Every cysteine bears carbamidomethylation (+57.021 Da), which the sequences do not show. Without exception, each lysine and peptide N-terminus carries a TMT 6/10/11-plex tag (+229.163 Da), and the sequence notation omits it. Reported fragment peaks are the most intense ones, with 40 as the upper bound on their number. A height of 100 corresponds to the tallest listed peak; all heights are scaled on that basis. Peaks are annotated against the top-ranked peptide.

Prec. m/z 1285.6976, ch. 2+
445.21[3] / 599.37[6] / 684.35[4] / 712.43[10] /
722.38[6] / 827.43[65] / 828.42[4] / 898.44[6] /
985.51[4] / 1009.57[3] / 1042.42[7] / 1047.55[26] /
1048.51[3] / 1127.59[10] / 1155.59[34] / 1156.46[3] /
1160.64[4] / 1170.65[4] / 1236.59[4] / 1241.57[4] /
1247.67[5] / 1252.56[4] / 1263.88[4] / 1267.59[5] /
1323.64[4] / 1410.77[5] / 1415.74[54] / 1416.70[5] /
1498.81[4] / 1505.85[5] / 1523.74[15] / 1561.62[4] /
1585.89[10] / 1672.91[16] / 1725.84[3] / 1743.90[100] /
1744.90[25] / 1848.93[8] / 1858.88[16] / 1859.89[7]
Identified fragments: 445.21 -> b3; 599.37 -> b5; 684.35 -> a6; 712.43 -> b6; 722.38 -> y6; 827.43 -> b7; 828.42 -> b7 13C; 898.44 -> b8; 985.51 -> b9; 1042.42 -> b10; 1047.55 -> y9; 1048.51 -> y9 13C; 1127.59 -> a11; 1155.59 -> b11; 1156.46 -> b11 13C; 1160.64 -> y10; 1247.67 -> y11; 1252.56 -> b12; 1323.64 -> b13; 1410.77 -> b14; 1415.74 -> y13; 1416.70 -> y13 13C; 1505.85 -> b15-H2O; 1523.74 -> b15; 1585.89 -> y15; 1672.91 -> y16; 1725.84 -> y17-H2O; 1743.90 -> y17; 1744.90 -> y17 13C; 1848.93 -> b18; 1858.88 -> y18; 1859.89 -> y18 13C
Candidates, best first: {"ASGPGLN(deam)ASGIPASLPVEFTIDAR": "99%"}
PTMs: deamidation on N7
Chemical formula: C111[13C]4H185N28[15N]O37
Calculated monoisotopic mass: 2569.3591 Da
Share of listed intensity explained: 94%
From protein: Filamin-C (FLNC, Q14315)
Position in protein: 1544-1567
Residues whose order the peaks leave open: A1-G3, P4-G5, P16-E18, F19-R24

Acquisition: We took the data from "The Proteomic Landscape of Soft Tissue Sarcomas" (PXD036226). Species sampled: Homo sapiens. Sample details: material: formalin-fixed paraffin-embedded tumour tissue; clinical group: soft tissue sarcoma; mixed: 10 sarcoma patient samples plus pooled reference; fraction: high-pH fraction 04. The sample was digested using trypsin. The mass spectrometer used was Orbitrap Fusion Lumos, with CID as the fragmentation method. Fragment tolerance: 0.5 m/z.